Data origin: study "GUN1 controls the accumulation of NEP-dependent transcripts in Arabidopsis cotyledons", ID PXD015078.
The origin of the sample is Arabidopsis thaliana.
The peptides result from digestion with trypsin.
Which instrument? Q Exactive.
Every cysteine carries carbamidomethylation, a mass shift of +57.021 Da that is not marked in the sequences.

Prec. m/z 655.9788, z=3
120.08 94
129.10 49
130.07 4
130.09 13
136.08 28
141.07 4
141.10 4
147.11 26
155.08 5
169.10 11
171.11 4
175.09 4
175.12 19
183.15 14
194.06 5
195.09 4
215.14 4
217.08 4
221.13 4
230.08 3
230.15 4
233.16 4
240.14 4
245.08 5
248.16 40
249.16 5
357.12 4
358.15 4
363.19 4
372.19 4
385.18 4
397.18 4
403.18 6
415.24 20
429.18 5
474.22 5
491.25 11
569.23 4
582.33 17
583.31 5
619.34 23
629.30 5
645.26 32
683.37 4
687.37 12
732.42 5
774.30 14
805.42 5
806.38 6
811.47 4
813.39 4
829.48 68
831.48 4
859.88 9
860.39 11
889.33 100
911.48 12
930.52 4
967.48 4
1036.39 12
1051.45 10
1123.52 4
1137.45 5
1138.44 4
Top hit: M[+15.9949]E[-18.0106]VATDEDFTPIKQDTK
ID confidence: 0.60
Alternative assignments: M[+15.9949]EVATD[-18.0106]EDFTPIKQDTK (prob. 0.05); M[+15.9949]EVATDED[-18.0106]FTPIKQDTK (prob. 0.05); M[+15.9949]EVATDE[-18.0106]DFTPIKQDTK (prob. 0.05)
The peaks do not settle the modification site.
Peak identities under the best match: 120.08 [immonium F], 129.10 [y_1-H2O], 130.09 [y_1-NH3], 147.11 [y_1], 171.11 [int(VA)], 217.08 [int(TD)], 230.15 [y_2-H2O], 245.08 [int(DE)], 248.16 [y_2], 358.15 [b_3], 363.19 [y_3], 372.19 [int(KQD)], 415.24 [y_7²⁺], 429.18 [b_4], 474.22 [y_4-NH3], 491.25 [y_4], 582.33 [int(PIKQD)], 619.34 [y_5], 645.26 [b_6], 683.37 [int(PIKQDT)], 732.42 [y_6], 774.30 [b_7], 811.47 [y_7-H2O], 829.48 [y_7], 859.88 [b_15²⁺], 860.39 [b_15²⁺+i], 889.33 [b_8], 930.52 [y_8], 1036.39 [b_9], 1137.45 [b_10]